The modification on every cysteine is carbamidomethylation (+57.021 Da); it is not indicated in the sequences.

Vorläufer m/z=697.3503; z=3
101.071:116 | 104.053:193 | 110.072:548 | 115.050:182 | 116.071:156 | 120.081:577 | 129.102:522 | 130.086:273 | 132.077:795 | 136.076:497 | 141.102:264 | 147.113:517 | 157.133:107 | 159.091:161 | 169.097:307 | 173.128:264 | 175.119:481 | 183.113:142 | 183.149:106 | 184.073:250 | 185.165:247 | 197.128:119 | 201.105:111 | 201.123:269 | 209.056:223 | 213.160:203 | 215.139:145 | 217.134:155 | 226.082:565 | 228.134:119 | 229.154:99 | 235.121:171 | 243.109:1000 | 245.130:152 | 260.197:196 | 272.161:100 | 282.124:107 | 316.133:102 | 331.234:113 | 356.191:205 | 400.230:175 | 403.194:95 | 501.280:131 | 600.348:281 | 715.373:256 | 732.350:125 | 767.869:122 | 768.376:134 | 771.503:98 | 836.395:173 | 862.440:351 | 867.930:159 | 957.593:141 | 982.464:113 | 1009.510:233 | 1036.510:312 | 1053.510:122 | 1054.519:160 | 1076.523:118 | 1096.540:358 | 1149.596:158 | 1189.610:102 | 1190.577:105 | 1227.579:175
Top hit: NQISLAE(me)MITDRDEEALK [high, 85%]
Mods: methylation on E7
Chemical formula: C87H148N24O33S
Precursor mass error: -3.4 ppm
Cleavages seen: 9 of 17
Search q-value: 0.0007
Protein: Nucleosome assembly protein (naf-1, F5HGC3)
Position in protein: 187-204
Observed mass: 2089.029 Da
Stretches of unproven order: N1-Q2, S4-L5, E7-M8, T10-E15
Matched peaks: y1 147.113; y2 260.197; y3 331.234; y9 1076.523; y10 1189.610; y12 2+ 732.350; y13 2+ 767.869; y15 2+ 867.930; b2 243.109; b3 356.191; y1-H2O 129.102; y1-NH3 130.086; b2-NH3 226.082; int. SLA 272.161; imm. Q 101.071; imm. M 104.053; y13 2+ iso1 768.376

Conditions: Biological source: Neurospora crassa. Conditions of this sample: strain: FGSC 2489; genotype: wild type; medium: Vogel's salts, pre-grown on 2% sucrose; treatment: glucomannodextrins; dose: 2 mM; time: 2 minute. Cleaved with trypsin. Spectrometer: Q Exactive.